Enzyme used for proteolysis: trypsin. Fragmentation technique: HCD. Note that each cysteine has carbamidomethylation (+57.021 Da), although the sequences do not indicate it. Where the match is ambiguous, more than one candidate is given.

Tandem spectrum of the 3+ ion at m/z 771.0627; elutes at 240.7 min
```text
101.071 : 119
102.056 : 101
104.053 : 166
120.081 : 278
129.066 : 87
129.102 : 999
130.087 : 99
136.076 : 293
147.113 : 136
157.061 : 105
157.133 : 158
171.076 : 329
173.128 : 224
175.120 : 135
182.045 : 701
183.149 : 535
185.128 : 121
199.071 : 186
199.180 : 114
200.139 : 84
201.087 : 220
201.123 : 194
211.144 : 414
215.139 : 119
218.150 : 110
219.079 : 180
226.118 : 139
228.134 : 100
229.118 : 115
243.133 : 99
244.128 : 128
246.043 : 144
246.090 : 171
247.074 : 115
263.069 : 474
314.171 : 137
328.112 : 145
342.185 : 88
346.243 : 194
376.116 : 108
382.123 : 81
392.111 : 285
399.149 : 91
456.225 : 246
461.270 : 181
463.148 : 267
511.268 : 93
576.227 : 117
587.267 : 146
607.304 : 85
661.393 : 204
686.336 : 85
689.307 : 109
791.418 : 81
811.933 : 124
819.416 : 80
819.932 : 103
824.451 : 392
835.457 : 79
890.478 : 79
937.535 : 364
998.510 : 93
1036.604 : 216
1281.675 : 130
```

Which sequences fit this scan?
DM[Oxidation]EALLPLMNMVIYSIDKAK (confident)

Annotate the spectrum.
y1+ 147.11, y2+ 218.15, y3+ 346.24, y4+ 461.27, y6+ 661.39, y7+ 824.45, y8+ 937.54, y9+ 1036.60, y11+ 1281.68, y14++ 811.93, b2+ 263.07, b3+ 392.11, b4+ 463.15, b5+ 576.23, y1-H2O+ 129.10, y1-NH3+ 130.09, y2-H2O+ 200.14, y2-NH3+ 201.12, b2-CH4SO+ 199.07, b3-CH4SO+ 328.11, b4-CH4SO+ 399.15, b8-CH4SO+ 835.46, int(EAL) 314.17, int(PLM) 342.19, int(PLMN) 456.23, int(PLMNM) 587.27, int(PLMNMV) 686.34, imm(E) 102.06, imm(M) 104.05, imm(Y) 136.08

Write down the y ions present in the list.
y1, y2, y3, y4, y6, y7, y8, y9, y11 and y14.